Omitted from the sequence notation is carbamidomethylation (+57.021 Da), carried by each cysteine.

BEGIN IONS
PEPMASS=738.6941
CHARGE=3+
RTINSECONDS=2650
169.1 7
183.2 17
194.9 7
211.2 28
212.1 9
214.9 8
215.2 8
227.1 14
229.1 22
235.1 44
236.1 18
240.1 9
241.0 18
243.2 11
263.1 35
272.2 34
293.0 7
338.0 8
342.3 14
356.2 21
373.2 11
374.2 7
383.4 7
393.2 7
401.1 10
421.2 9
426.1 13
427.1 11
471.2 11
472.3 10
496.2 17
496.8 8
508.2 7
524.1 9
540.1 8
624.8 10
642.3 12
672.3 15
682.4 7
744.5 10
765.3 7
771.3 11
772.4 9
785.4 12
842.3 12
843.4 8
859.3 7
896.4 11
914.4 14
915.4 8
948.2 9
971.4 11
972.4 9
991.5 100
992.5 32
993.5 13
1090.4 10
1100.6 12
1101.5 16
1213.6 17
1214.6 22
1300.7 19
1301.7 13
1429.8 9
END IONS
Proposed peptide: QEDAPMIEPLVPEEKMETK (confidence 90%)
Calculated monoisotopic mass: 2213.0596 Da
Precursor error: +0.4 ppm
Bond coverage: 8 of 18
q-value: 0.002
Species: Homo sapiens
Observed mass: 2213.060 Da
Order taken from the database: Q1-D3, A4-M6, P9-L10, P12-E13, E14-K15, M16-K19
Peak labels: 240.1: b(2)-H2O, 241.0: b(2)-NH3, 356.2: b(3)-NH3, 373.2: b(3), 383.4: y(6)++, 393.2: b(7)++, 426.1: b(4)-H2O, 496.2: y(8)++, 508.2: y(4), 524.1: b(5)-NH3, 672.3: b(6), 765.3: y(6), 785.4: b(7), 896.4: b(8)-H2O, 914.4: b(8), 915.4: b(8) iso1, 991.5: y(8), 992.5: y(8) iso1, 1090.4: y(9), 1300.7: y(11), 1301.7: y(11) iso1, 1429.8: y(12)

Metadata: The sample under study is from Homo sapiens. Conditions of this sample: strain: U2OS; material: cell lysate immunoprecipitate; treatment: neocarzinostatin; time: 2 h; antibody: control IgG; extract: immunoprecipitation, on-bead digestion. Digested with trypsin. Spectra were acquired by HCD fragmentation; the instrument was Orbitrap Fusion Lumos. MS2 resolution: low (0.5 m/z tolerance).